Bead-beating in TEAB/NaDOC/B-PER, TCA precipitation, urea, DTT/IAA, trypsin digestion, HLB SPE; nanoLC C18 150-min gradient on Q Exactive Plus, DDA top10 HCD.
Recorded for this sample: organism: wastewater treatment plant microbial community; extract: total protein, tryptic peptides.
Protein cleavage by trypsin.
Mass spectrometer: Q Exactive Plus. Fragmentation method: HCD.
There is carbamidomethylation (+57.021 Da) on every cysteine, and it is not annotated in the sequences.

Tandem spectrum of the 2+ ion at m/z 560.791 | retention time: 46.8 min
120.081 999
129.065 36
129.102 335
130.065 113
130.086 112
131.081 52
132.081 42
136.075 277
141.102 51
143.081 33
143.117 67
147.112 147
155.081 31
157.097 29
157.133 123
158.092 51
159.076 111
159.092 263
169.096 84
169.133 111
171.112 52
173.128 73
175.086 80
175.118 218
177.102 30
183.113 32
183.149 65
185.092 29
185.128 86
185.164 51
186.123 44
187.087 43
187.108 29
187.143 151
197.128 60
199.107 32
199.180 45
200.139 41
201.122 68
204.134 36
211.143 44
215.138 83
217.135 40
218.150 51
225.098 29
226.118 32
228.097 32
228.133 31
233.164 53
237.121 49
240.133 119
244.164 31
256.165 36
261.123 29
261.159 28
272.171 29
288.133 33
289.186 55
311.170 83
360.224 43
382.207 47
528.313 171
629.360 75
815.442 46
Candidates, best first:
1. TGFWTPAAAAK [99%]
Modifications: none | Molecular formula: C53H77N13O14 | Calculated mass: 1119.5713 Da | Bond coverage: 8 of 10 | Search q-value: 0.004 | Neutral mass: 1119.567 Da
Ions assigned: {"120.081": "imm. F", "129.102": "y1-H2O", "159.092": "imm. W", "528.313": "y6", "147.112": "y1", "240.133": "internal PAA", "130.086": "y1-NH3", "159.076": "b2", "311.170": "internal PAAA", "629.360": "y7", "201.122": "y2-NH3", "289.186": "y3", "131.081": "a2", "218.150": "y2", "382.207": "internal PAAAA", "815.442": "y8", "360.224": "y4", "200.139": "y2-H2O", "288.133": "b3-H2O"}